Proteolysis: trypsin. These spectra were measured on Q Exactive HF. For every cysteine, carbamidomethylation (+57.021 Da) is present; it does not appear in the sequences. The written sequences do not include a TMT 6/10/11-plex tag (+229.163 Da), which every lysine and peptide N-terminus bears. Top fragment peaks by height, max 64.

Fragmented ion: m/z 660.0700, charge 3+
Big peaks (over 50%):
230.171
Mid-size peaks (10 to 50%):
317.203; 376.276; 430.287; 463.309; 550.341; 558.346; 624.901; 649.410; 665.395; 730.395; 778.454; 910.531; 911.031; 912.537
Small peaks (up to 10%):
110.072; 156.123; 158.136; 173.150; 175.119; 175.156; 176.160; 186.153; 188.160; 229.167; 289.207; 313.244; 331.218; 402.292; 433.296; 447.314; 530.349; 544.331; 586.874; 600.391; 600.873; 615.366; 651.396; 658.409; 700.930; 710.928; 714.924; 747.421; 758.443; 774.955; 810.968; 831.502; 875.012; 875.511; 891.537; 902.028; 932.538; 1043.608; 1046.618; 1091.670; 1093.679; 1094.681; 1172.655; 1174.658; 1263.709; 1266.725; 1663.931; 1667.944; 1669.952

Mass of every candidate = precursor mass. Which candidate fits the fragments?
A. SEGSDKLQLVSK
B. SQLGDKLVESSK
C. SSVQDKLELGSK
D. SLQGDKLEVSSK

D, that is, SLQGDKLEVSSK.

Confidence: 99%
Peak annotations:
376.28 → y1
463.31 → y2
550.34 → y3
649.41 → y4
778.45 → y5
891.54 → y6
624.90 → y7^2
710.93 → y9^2
774.96 → y10^2
831.50 → y11^2
317.20 → b1
430.29 → b2
558.35 → b3
615.37 → b4
730.40 → b5
544.33 → b6^2
600.87 → b7^2
665.40 → b8^2
714.92 → b9^2
758.44 → b10^2
289.21 → a1
402.29 → a2
530.35 → a3
600.39 → int(KLE)
230.17 → intact tag